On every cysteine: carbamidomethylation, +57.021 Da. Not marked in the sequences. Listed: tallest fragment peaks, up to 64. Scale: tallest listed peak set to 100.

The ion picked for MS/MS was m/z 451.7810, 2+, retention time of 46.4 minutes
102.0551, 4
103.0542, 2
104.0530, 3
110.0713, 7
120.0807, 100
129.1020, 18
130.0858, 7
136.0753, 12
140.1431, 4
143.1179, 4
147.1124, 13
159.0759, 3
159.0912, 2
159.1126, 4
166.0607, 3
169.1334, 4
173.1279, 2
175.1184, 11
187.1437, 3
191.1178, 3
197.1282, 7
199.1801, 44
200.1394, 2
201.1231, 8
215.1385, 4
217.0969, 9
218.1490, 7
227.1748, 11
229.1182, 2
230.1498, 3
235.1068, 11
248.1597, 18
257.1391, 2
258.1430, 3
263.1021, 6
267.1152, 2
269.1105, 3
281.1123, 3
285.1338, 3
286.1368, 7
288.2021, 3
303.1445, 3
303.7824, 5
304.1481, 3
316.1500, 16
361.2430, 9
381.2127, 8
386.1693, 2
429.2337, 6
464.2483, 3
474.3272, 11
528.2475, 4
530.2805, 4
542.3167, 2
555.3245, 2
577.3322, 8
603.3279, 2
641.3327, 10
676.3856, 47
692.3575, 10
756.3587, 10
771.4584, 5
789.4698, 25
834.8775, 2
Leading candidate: ILSDILTK - 99%
PTMs: none | Calculated monoisotopic mass: 901.5484 Da | Mass error: -1.1 ppm | Bonds covered: 6 of 7 | Residues whose order the peaks leave open: S3-D4
Assignments:
ion	m/z
y_6	676.39
a_2	199.18
y_7	789.47
y_1-H2O	129.10
y_2	248.16
internal LSD	316.15
y_1	147.11
b_2	227.17
y_4	474.33
y_3	361.24
y_1-NH3	130.09
b_4	429.23
y_7-H2O	771.46
y_2-H2O	230.15
b_5	542.32

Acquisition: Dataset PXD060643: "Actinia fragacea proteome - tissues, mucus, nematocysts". Species: Actinia fragacea. Experimental condition: material: nematocysts; extract: SDT buffer protein extract, trypsin digest. The proteins underwent trypsin digestion. The peptides were measured on Q Exactive HF.